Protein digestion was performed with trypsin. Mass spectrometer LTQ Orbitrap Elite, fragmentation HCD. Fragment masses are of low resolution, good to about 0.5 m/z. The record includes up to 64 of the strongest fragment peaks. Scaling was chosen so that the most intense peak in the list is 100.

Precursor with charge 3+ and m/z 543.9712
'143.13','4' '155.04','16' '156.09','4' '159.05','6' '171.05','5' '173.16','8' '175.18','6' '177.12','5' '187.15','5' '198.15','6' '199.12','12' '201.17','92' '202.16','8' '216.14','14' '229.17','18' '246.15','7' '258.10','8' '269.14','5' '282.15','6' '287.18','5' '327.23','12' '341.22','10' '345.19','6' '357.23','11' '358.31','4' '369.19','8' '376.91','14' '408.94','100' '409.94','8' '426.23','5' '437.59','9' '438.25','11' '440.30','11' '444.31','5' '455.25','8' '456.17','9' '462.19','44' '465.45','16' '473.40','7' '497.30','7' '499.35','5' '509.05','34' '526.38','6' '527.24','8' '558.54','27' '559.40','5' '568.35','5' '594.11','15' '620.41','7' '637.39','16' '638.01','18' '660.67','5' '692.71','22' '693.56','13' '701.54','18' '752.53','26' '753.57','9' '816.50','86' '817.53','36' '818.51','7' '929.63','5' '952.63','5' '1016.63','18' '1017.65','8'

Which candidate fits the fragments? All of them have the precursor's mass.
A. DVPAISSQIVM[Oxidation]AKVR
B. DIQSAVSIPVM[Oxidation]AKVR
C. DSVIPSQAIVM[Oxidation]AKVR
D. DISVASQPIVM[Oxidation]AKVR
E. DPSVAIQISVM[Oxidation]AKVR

Pick B, DIQSAVSIPVM[Oxidation]AKVR. Matched b and y ions stand at 4 for A, 17 for B, 5 for C, 8 for D and 4 for E.

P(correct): 0.99
Peak labels: 175.18 is y1, 201.17 is a2, 229.17 is b2, 357.23 is b3, 408.94 is y7 2+, 426.23 is b4-H2O, 444.31 is b4, 455.25 is y4-H2O, 465.45 is y8 2+, 473.40 is y4, 509.05 is y9 2+, 558.54 is y10 2+, 594.11 is y11 2+, 620.41 is y5, 637.39 is y12 2+, 701.54 is y13 2+ or y6-H2O, 816.50 is y7, 817.53 is y7 isotope, 929.63 is y8, 1016.63 is y9, 1017.65 is y9 isotope